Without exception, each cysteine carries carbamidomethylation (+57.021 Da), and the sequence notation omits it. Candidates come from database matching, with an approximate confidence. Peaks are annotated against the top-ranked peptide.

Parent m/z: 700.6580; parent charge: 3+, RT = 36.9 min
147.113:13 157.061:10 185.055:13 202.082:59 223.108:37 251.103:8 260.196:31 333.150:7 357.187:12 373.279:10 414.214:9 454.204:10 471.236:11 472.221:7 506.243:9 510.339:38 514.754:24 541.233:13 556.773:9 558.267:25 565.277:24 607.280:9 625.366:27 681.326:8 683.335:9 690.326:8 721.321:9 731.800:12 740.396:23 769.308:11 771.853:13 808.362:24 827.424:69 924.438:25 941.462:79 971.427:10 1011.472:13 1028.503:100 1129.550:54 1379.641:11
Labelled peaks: 147.113 y1+; 260.196 y2+; 373.279 y3+; 510.339 y4+; 625.366 y5+; 740.396 y6+; 827.424 y7+; 414.214 y7++; 941.462 y8+; 471.236 y8++; 1028.503 y9+; 514.754 y9++; 1129.550 y10+; 565.277 y10++; 1379.641 y12+; 690.326 y12++; 771.853 y13++; 202.082 b2+; 558.267 b4+; 721.321 b5+; 808.362 b6+; 971.427 b7+; 924.438 y8-NH3+; 1011.472 y9-NH3+; 506.243 y9-NH3++; 556.773 y10-NH3++; 681.326 y12-H2O++; 185.055 b2-NH3+; 541.233 b4-NH3+; 223.108 int YS-CO; 251.103 int YS; 357.187 int NK[GG]; 607.280 int NK[GG]YS
Sequences that fit: {"SNNK[GG]YSYTSNSDDHLLK": "99%"}
Modifications: a diglycine remnant of ubiquitin on K4
Monoisotopic mass: 2098.9556 Da
From protein: BTB/POZ domain-containing adapter for CUL3-mediated RhoA degradation protein 2 (Tnfaip1, O70479)
Position in protein: 165-181
Protein's organism: Mus musculus
Stretches of unproven order: S1-N2, N3-K4

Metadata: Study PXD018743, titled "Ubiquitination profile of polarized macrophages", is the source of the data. Sample from Mus musculus. The sample: material: macrophages; treatment: interleukin-4; extract: K-ε-GG ubiquitin remnant peptide enrichment. Digestion of the proteins employed trypsin. Run on Q Exactive, fragmented with HCD.